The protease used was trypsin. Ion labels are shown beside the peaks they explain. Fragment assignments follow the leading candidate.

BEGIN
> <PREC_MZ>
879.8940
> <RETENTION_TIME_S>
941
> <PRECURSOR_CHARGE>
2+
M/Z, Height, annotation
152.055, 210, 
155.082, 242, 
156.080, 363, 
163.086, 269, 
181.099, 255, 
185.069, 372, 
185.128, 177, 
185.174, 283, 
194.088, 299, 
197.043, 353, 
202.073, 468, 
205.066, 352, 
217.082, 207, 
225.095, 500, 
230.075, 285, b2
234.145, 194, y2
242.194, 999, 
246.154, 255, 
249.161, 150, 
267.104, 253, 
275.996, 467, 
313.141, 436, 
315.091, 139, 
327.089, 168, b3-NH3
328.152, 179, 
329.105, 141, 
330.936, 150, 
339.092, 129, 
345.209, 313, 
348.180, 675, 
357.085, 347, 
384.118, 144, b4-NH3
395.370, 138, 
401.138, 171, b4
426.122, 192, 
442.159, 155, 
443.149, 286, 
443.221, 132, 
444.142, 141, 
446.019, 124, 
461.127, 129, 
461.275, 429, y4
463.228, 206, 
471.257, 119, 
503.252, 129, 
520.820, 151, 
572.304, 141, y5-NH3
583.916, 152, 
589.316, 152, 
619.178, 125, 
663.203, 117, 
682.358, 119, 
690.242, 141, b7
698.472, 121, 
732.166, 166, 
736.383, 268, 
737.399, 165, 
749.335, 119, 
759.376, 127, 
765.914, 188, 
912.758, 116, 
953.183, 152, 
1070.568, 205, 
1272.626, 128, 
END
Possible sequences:
1. NDNGSSDYGIFQINSK - 90%
Mods: none
Molecular formula: C74H111N21O29
Calculated monoisotopic mass: 1757.7857 Da
Mass error: -6.9 ppm
Bond coverage: 5 of 15
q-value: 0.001
Residues whose order the peaks leave open: N1-D2, N3-G4, S5-D7, Y8-Q12, I13-N14, S15-K16